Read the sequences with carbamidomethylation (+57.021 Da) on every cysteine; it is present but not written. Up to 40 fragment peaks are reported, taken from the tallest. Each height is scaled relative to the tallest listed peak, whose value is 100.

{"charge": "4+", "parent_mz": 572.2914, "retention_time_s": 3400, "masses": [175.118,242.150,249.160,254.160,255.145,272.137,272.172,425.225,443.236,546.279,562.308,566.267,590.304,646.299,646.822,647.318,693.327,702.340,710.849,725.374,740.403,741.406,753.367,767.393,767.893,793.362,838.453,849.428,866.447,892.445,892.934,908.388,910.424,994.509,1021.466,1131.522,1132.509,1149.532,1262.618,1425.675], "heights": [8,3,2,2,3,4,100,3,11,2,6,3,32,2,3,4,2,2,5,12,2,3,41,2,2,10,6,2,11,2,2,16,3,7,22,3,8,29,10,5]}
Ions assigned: y1 +R = 175.118; y2 +P = 272.172; y5 +PYD = 647.318; y10(2+) = 646.822; y11(2+) +Q = 710.849; y12(2+) +I = 767.393; b4 = 443.236; b5 +F = 590.304; b6 +Y = 753.367; b7 +I = 866.447; b8 +Q = 994.509; y2-18 = 254.160; y2-17 = 255.145; y11-17(2+) = 702.340; b4-18 = 425.225; b7-17 = 849.428; a5 = 562.308; a6 = 725.374; a7 = 838.453; internal IQ = 242.150; y12(2+) isotope = 767.893
Best hit: RGQTFYIQIDFNRPYDPR (probable)
Modified residues: none
Monoisotopic mass: 2285.1341 Da
Precursor mass error: +1.0 ppm
Matched intensity: 67%
Bonds covered: 8 of 17
Organism: Mus musculus

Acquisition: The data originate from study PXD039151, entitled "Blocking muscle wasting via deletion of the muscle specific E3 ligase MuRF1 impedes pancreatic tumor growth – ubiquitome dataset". Sample source (organism): Mus musculus. Sample conditions: material: tibialis anterior muscle (pooled); extract: diGly (K-ε-GG) ubiquitin remnant peptide enrichment. The peptides come from proteins digested with trypsin. The instrument in this experiment was Orbitrap Fusion Lumos; ions were fragmented by HCD.